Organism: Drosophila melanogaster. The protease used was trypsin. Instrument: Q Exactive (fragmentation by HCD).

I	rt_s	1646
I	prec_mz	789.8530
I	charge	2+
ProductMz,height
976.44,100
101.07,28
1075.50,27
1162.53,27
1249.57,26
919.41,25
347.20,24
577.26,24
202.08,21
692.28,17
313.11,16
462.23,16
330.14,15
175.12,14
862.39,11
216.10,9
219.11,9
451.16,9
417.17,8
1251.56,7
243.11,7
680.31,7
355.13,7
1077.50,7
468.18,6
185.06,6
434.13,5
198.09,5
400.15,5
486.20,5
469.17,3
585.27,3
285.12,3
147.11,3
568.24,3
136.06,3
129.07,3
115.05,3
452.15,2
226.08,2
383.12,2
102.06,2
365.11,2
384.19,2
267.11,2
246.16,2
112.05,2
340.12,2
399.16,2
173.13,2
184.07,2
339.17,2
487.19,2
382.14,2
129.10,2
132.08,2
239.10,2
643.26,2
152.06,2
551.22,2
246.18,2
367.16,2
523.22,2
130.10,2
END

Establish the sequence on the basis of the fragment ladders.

Precursor m/z 789.8530, charge 2+, neutral mass 1577.691 Da.

Starting from water plus a proton (19.018), the y series reads from the C-terminus:
y1 175.12: +156.10 = R
y2 246.16: +71.04 = A
y3 347.20: +101.04 = T
y4 462.23: +115.03 = D
y5 577.26: +115.03 = D
y6 692.28: +115.02 = D
y8 862.39: +170.11 = a gap that fits A + V, or G + L/I (order open)
y9 919.41: +57.02 = G
y10 976.44: +57.03 = G
y11 1075.50: +99.06 = V
y12 1162.53: +87.03 = S
y13 1249.57: +87.04 = S
MH+ minus the last y ion: 329.13 = a gap, not read here

b ions read from the N-terminal end; the starting point is a proton (1.007):
b2 202.08: +201.07 = a gap that fits N + S (order open)
b3 330.14: +128.06 = Q
b4 417.17: +87.03 = S

These steps get as far as [201.07]QSSVGG[170.11]DDDTAR, leaving the gaps open.

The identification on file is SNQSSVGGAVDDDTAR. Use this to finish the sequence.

Gap 201.07 -> SN (201.075)
Gap 170.11 -> AV (170.106)
Total: 1577.692 Da calculated, 1577.691 Da from the precursor.

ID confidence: 0.99
Marked peaks:
| m/z | ion |
|---|---|
| 976.44 | y10 |
| 101.07 | imm(Q) |
| 1075.50 | y11 |
| 1162.53 | y12 |
| 1249.57 | y13 |
| 919.41 | y9 |
| 347.20 | y3 |
| 577.26 | y5 |
| 202.08 | b2 |
| 692.28 | y6 |
| 313.11 | b3-17 |
| 462.23 | y4 |
| 330.14 | b3 |
| 175.12 | y1 |
| 862.39 | y8 |
| 216.10 | int QS |
| 417.17 | b4 |
| 243.11 | int NQ |
| 680.31 | y14-18^2 |
| 185.06 | b2-17 |
| 198.09 | int QS-18 |
| 400.15 | b4-17 |
| 486.20 | b5-18 |
| 585.27 | b6-18 |
| 129.07 | int GA |
| 115.05 | int GG |
| 246.16 | y2 |
| 399.16 | b4-18 |
| 184.07 | b2-18 |